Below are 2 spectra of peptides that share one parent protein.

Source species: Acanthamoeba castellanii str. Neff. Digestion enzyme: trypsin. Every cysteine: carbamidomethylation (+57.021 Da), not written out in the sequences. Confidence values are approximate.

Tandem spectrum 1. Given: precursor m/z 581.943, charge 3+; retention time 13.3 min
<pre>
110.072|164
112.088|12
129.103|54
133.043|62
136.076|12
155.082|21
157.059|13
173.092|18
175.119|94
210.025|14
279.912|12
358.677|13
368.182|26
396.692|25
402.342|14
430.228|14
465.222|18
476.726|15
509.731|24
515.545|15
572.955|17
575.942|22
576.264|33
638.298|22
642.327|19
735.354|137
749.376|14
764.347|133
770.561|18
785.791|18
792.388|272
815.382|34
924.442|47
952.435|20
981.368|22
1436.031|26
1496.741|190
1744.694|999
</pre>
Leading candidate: CSNVRPTHGPYHYR
Probability: 99%
Identified fragments: imm(H) 110.072 | imm(R-NH3) 112.088 | a1 133.043 | imm(Y) 136.076 | internal GP 155.082 | y1 175.119 | y5++ 368.182 | y6++ 396.692 | y7++ 465.222 | b8++ 476.726 | prec-H2O+++ 575.942 | prec-NH3+++ 576.264 | y4 638.298 | y10++ 642.327 | y5 735.354 | y6 792.388 | b7 815.382 | a8 924.442 | b8 952.435 | y12 1496.741

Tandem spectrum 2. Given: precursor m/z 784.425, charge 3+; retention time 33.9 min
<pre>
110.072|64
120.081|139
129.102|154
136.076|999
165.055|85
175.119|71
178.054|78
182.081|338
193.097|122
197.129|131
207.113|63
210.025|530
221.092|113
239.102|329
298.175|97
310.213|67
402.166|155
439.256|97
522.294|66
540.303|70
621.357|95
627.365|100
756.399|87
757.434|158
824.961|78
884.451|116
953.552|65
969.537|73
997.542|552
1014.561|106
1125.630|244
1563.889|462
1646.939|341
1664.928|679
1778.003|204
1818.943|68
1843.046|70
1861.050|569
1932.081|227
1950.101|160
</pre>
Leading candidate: ALANRTEQLKPVLETLTAYGY
Probability: 99%
Identified fragments: imm(Y) 136.076 | y1 182.081 | internal PV 197.129 | y2-H2O 221.092 | y2 239.102 | internal PVL 310.213 | y3 402.166 | internal PVLE 439.256 | internal PVLET 540.303 | b7 756.399 | b8 884.451 | b9 997.542 | b10 1125.630 | b14 1563.889 | b15 1664.928 | b16 1778.003 | b17-H2O 1861.050 | b18-H2O 1932.081 | b18 1950.101

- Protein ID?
  Ribosomal protein L13, putative (ACA1_315760, L8HCV0).

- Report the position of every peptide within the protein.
  CSNVRPTHGPYHYR (64-77), ALANRTEQLKPVLETLTAYGY (184-204).

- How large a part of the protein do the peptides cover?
  Covered: 35 of 204 residues = 17%.